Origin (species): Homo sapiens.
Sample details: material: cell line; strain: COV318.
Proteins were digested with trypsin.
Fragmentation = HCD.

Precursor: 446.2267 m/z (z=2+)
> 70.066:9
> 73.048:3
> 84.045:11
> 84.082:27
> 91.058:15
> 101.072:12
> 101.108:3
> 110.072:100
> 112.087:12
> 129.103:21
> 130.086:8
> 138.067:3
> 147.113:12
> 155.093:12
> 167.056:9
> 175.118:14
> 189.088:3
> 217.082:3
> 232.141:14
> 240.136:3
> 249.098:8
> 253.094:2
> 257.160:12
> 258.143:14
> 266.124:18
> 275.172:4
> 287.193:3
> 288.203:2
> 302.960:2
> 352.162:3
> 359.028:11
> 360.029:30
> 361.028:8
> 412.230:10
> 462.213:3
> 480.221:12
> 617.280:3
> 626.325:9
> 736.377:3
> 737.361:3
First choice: HQVDHQK
Estimated confidence: 95%
Modifications: none
Formula: C37H58N14O12
Theoretical neutral mass: 890.4359 Da
Matched intensity: 66%
Protein match: Protein Spindly (SPDL1, Q96EA4)
Position in protein: 132-138
Protein's organism: Homo sapiens
Neutral mass: 890.439 Da
Order not shown by the fragments: H1-Q2, V3-D4
Fragment annotation:
m/z 84.045: imm. Q-NH3
m/z 84.082: imm. K-NH3
m/z 101.072: imm. Q
m/z 101.108: imm. K
m/z 110.072: imm. H
m/z 129.103: y(1)-H2O+
m/z 130.086: y(1)-NH3+
m/z 147.113: y(1)+
m/z 249.098: b(2)-NH3+
m/z 253.094: internal DH
m/z 257.160: y(2)-H2O+
m/z 258.143: y(2)-NH3+
m/z 266.124: b(2)+
m/z 275.172: y(2)+
m/z 352.162: internal VDH
m/z 412.230: y(3)+
m/z 462.213: b(4)-H2O+
m/z 480.221: b(4)+
m/z 617.280: b(5)+
m/z 626.325: y(5)+
m/z 736.377: y(6)-H2O+
m/z 737.361: y(6)-NH3+